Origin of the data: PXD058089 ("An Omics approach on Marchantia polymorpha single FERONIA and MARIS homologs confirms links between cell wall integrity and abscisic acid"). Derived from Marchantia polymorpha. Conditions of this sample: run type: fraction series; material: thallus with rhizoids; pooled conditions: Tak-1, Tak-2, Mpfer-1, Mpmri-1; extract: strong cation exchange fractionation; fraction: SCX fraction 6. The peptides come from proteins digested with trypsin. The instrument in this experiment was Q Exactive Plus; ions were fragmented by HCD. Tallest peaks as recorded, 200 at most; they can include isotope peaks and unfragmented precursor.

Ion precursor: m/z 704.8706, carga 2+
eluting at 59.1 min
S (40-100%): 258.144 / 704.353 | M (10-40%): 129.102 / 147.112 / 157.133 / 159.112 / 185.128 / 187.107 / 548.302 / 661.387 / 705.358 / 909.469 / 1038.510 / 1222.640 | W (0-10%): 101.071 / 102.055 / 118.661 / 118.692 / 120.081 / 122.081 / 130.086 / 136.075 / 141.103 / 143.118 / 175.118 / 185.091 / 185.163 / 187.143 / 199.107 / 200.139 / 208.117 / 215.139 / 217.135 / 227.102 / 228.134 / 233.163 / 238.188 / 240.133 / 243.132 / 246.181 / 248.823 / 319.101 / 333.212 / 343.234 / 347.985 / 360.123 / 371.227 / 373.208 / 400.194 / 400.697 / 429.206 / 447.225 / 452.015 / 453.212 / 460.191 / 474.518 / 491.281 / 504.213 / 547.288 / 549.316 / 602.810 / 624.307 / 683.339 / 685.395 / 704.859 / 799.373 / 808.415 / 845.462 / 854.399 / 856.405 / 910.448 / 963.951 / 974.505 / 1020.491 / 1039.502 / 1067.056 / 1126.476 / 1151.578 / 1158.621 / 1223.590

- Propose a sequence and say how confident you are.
  - SVAIETM[Oxidation]IGGTSVK (confidence 99%)

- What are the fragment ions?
  102.055	Imm-E
129.102	y1-H2O
130.086	y1-NH3
147.112	y1
157.133	AI-CO internal
159.112	a2
185.128	AI internal
187.107	b2
215.139	IE-CO internal
228.134	IGG internal
240.133	b3-H2O
243.132	IE internal
246.181	y2
258.144	b3
333.212	y3
343.234	a4
371.227	b4
491.281	y5
548.302	y6
602.810	y12-H2O^2
661.387	y7
808.415	y8
909.469	y9
1020.491	y10-H2O
1038.510	y10
1222.640	y12